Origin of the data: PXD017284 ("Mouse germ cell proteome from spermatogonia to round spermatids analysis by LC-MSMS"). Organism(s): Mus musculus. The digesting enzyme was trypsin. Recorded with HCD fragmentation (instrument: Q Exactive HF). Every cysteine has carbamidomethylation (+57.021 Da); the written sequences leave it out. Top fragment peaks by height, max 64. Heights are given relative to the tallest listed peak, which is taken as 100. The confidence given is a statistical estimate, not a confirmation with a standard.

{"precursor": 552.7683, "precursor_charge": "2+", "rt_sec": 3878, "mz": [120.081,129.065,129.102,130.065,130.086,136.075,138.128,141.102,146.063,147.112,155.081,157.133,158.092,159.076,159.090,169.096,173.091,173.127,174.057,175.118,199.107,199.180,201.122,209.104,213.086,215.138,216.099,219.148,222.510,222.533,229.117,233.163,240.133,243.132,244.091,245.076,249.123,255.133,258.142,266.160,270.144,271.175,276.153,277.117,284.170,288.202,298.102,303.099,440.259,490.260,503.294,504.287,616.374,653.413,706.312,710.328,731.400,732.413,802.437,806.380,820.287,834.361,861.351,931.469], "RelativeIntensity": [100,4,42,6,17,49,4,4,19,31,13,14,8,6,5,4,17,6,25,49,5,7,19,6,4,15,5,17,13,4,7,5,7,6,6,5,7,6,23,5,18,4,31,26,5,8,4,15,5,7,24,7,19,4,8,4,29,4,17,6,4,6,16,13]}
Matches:
1) [+42.0106]-MEADITNLR (99%)
Mods: acetylation on the N-terminus; Elemental formula: C45H77N13O17S; Calculated mass: 1103.5281 Da; Error: -5.5 ppm; Share of listed intensity explained: 25%; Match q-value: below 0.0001; Precursor neutral mass: 1103.522 Da; Order taken from the database: T6-N7
Assignments: a1 (146.063) | y1-NH3 (158.092) | b1 (174.057) | y1 (175.118) | y2-NH3 (271.175) | y2 (288.202) | b2 (303.099) | y4 (503.294) | y5 (616.374) | y6 (731.400) | y7 (802.437)